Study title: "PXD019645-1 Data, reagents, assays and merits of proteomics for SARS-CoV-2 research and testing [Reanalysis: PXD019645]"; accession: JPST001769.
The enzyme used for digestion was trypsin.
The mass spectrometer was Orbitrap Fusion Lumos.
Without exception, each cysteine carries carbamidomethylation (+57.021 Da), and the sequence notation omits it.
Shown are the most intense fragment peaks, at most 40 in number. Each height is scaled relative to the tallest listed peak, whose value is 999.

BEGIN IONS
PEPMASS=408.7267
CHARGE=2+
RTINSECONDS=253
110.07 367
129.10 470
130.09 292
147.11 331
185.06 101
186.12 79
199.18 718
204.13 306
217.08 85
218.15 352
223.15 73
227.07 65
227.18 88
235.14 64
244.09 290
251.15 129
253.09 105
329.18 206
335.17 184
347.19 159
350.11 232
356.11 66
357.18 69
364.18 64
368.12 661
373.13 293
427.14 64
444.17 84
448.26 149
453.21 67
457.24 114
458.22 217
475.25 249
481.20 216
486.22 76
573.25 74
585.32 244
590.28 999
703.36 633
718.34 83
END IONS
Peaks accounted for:
y1-H2O	129.10
y1-NH3	130.09
y1	147.11
a2	199.18
y2	218.15
b2	227.18
internal-DQ	244.09
y3-H2O	329.18
y3	347.19
internal-LDQ	357.18
internal-DQE	373.13
internal-DQEA	444.17
y4-H2O	457.24
y4-NH3	458.22
y4	475.25
internal-LDQE	486.22
y5-NH3	573.25
y5	590.28
y6	703.36
Peptide matches:
  LLDQEAK - 0.90
  LIDQEAK - 0.10
Mass alone cannot separate the I and L versions.
Mods: none | Formula: C35H61N9O13 | Monoisotopic mass: 815.4389 Da | Intensity explained: 63% | Bonds covered: 6 of 6 | Observed mass: 815.439 Da | Residues whose order the peaks leave open: none